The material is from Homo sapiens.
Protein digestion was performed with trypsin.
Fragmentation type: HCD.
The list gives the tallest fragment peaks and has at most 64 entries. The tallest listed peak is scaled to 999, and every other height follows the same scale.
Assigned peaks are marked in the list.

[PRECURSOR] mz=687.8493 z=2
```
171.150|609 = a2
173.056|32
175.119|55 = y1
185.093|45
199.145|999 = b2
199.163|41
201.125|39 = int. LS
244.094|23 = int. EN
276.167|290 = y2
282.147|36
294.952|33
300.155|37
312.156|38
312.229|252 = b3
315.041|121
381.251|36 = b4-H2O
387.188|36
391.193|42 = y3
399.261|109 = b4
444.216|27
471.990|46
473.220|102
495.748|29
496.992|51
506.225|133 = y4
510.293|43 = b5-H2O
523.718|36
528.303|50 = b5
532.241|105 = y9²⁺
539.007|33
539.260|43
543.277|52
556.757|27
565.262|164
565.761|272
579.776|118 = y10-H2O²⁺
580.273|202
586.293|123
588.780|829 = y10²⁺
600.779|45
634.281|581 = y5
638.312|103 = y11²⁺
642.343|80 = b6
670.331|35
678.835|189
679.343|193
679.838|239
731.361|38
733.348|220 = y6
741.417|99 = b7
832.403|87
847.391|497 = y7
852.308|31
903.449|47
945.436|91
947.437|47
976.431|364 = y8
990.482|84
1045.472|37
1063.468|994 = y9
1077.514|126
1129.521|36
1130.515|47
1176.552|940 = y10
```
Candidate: VVLSENVQN(deam)DTR [0.95]
Mods: deamidation on N9 | Chemical formula: C56H95N17O23 | Theoretical neutral mass: 1373.6787 Da | From protein: Protocadherin alpha-12 (PCDHA12, Q9UN75) | Residues: 249-260 | Protein's organism: Homo sapiens | Precursor neutral mass: 1373.684 Da | Residues the ladder does not order: none